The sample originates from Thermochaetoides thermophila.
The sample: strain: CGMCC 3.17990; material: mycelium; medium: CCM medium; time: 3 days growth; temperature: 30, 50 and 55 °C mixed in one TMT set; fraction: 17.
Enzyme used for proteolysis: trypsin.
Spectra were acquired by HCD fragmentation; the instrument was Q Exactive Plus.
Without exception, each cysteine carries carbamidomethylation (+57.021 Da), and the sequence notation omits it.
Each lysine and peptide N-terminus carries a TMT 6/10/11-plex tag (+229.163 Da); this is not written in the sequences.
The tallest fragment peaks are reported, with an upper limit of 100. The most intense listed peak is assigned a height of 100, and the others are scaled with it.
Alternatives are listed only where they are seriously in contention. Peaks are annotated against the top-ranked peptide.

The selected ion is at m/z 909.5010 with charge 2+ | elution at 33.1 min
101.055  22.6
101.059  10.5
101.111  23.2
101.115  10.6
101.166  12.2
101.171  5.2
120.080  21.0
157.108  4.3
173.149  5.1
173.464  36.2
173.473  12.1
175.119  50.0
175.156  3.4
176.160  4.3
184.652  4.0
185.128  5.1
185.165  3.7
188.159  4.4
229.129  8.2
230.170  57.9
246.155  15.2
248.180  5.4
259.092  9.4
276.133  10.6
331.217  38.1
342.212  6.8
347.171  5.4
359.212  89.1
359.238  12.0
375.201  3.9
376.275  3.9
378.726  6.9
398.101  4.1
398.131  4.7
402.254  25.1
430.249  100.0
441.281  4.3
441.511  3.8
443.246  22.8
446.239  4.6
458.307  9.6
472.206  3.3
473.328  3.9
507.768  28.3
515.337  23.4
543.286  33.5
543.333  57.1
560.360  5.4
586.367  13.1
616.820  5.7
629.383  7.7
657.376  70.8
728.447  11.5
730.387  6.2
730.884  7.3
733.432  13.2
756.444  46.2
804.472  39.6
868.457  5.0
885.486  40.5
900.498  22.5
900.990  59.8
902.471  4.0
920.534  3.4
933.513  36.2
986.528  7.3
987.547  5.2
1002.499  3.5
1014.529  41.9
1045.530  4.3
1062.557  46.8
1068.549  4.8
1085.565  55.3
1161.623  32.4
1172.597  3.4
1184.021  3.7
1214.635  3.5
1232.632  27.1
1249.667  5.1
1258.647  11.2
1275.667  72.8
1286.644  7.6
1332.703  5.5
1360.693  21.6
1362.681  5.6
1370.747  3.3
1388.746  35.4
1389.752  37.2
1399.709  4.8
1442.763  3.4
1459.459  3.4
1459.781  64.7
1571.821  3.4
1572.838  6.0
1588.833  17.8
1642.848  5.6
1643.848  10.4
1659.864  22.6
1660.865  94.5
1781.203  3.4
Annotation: 175.119 -> y1+, 246.155 -> y2+, 359.238 -> y3+, 458.307 -> y4+, 586.367 -> y5+, 733.432 -> y6+, 804.472 -> y7+, 933.513 -> y8+, 1062.557 -> y9+, 1161.623 -> y10+, 1275.667 -> y11+, 1388.746 -> y12+, 359.212 -> b1+, 430.249 -> b2+, 543.333 -> b3+, 657.376 -> b4+, 756.444 -> b5+, 885.486 -> b6+, 1014.529 -> b7+, 1085.565 -> b8+, 1232.632 -> b9+, 1360.693 -> b10+, 1572.838 -> b12+, 157.108 -> y1-H2O+, 229.129 -> y2-NH3+, 342.212 -> y3-NH3+, 441.281 -> y4-NH3+, 1045.530 -> y9-NH3+, 1258.647 -> y11-NH3+, 1370.747 -> y12-H2O+, 868.457 -> b6-NH3+, 331.217 -> a1+, 402.254 -> a2+, 515.337 -> a3+, 629.383 -> a4+, 728.447 -> a5+, 986.528 -> a7+, 1332.703 -> a10+, 900.498 -> p-H2O++, 900.990 -> p-NH3++, 185.128 -> int(AI), 259.092 -> int(EE), 276.133 -> int(FQ), 347.171 -> int(AFQ), 375.201 -> int(FQV), 446.239 -> int(AFQV), 472.206 -> int(NVEE), 120.080 -> immonium F, 230.170 -> cleaved tag, 1389.752 -> y12+ iso1
Putative IDs:
1. EAINVEEAFQVIAR - 0.99
Molecular formula: C78[13C]4H133N20[15N]O25; Error: -0.6 ppm; Backbone bonds with an ion: 13 of 13; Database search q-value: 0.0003; Order not shown by the fragments: none